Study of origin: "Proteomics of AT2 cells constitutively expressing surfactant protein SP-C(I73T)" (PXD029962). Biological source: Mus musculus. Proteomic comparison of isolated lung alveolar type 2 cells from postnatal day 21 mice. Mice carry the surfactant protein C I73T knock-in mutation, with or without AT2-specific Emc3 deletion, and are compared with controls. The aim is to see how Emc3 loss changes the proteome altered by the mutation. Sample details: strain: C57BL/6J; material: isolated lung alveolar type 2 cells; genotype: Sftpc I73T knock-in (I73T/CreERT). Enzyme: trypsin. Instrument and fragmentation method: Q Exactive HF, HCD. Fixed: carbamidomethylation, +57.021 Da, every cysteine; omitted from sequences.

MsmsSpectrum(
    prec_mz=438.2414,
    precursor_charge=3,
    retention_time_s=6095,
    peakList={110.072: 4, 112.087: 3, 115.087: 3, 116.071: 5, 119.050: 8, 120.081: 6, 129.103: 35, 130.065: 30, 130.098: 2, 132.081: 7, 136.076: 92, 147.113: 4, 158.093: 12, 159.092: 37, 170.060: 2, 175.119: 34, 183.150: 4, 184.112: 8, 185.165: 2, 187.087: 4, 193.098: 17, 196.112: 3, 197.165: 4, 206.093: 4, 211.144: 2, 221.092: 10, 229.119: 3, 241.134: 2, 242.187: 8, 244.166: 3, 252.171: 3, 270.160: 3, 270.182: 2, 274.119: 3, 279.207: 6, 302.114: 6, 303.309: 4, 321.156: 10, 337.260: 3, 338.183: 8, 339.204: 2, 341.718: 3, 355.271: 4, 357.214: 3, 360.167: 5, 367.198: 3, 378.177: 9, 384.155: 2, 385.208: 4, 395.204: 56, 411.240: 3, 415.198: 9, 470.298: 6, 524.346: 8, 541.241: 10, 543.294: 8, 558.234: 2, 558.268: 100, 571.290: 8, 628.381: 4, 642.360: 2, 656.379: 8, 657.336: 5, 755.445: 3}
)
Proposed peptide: LKLDWVYGYR (almost certain, 99%)
Modifications: none
Elemental formula: C64H93N15O15
Error: +3.7 ppm
Intensity explained: 70%
Bond coverage: 8 of 9
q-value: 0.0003
From protein: Echinoderm microtubule-associated protein-like 2 (Eml2, Q7TNG5)
Residues: 55-64
Organism: Mus musculus
Precursor neutral mass: 1311.702 Da
Stretches of unproven order: L1-K2
Peaks accounted for: 175.119: y1, 338.183: y2, 395.204: y3, 558.268: y4, 657.336: y5, 242.187: b2, 355.271: b3, 470.298: b4, 656.379: b5, 755.445: b6, 158.093: y1-NH3, 321.156: y2-NH3, 378.177: y3-NH3, 541.241: y4-NH3, 337.260: b3-H2O, 628.381: a5, 193.098: int(YG-CO), 221.092: int(YG), 229.119: int(LD), 274.119: int(DW-CO), 302.114: int(DW), 357.214: int(KLD), 384.155: int(YGY), 415.198: int(LDW), 543.294: int(KLDW), 112.087: Imm-R-NH3, 136.076: Imm-Y, 159.092: Imm-W